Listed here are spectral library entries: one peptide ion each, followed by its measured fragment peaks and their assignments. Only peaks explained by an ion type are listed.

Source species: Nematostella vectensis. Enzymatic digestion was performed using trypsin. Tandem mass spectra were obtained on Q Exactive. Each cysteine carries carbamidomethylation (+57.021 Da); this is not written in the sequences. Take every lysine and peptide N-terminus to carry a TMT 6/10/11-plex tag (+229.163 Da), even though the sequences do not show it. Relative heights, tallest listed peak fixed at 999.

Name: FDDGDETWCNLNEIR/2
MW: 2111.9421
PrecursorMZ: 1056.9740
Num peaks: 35
112.087 44 immonium R-NH3
120.081 44 immonium F
133.042 110 immonium C(cam)
158.092 113 y1-NH3
159.091 246 immonium W
175.118 659 y1
228.133 59 int. NL
230.169 999 cleaved tag
244.092 82 int. NE
271.174 100 y2-NH3
275.080 84 int. CN
288.201 525 y2
349.242 161 a1
357.176 43 int. LNE
377.237 298 b1
417.244 45 y3
492.263 514 b2
531.285 96 y4
607.289 809 b3
644.369 77 y5
741.386 44 y6-NH3
758.415 58 y6
779.337 470 b5
908.377 161 b6
918.445 101 y7
991.412 106 b7-H2O
1009.426 214 b7
1104.515 100 y8
1195.498 111 b8
1205.567 85 y9
1334.607 160 y10
1355.522 44 b9
1469.575 48 b10
1506.657 205 y12
1621.675 79 y13
Certainty: 0.99

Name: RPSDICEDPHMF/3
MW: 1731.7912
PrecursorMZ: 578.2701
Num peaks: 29
102.055 21 immonium E
104.053 90 immonium M
110.071 527 immonium H
120.080 54 immonium F
133.042 48 immonium C(cam)
166.085 17 y1
207.123 134 int. PH-CO
230.169 57 cleaved tag
235.118 406 int. PH
269.105 48 int. HM
290.079 15 int. CE
297.125 32 y2
366.158 42 int. PHM
386.270 26 b1
405.105 30 int. CED
434.184 54 y3
531.236 60 y4
668.353 72 b4-NH3
685.379 257 b4
718.839 12 b10(2+)
781.436 30 b5-NH3
798.462 46 b5
930.498 62 a6
958.493 103 b6
1059.540 76 a7
1087.535 131 b7
1184.550 86 b8-H2O
1202.561 999 b8
1299.614 164 b9
Certainty: 0.99